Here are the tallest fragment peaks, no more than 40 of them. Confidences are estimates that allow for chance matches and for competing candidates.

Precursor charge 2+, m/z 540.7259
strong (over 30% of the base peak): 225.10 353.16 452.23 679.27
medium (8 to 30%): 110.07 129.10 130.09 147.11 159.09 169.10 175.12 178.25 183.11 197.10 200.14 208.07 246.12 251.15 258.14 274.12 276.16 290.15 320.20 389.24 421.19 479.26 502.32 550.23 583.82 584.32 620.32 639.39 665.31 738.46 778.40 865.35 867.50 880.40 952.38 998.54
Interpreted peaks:
175.12 → y1
290.15 → y2
421.19 → y3
550.23 → y4
679.27 → y5
865.35 → y6
952.38 → y7
159.09 → W immonium
Best hit: GASWEEMDR - almost certain
Chemical formula: C44H65N13O17S; Theoretical neutral mass: 1079.4342 Da; Bond coverage: 7 of 8; Measured neutral mass: 1079.437 Da; Order not fixed by the main ion series: G1-A2
Probable co-eluting peptide: SHQVPAMEVHLIEK (3+), giving y1 147.11, b2 225.10, y2 276.16, b3 353.16, y3 389.24, b4 452.23, y4 502.32, b6 620.32, y5 639.39, y6 738.46, y7 867.50, b8 880.40, y8 998.54

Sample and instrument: In terms of species, the sample is from Moorella thermoacetica ATCC 39073. Recorded for this sample: strain: ATCC 39073. Protein cleavage by trypsin. Measured on Orbitrap Fusion Lumos (HCD).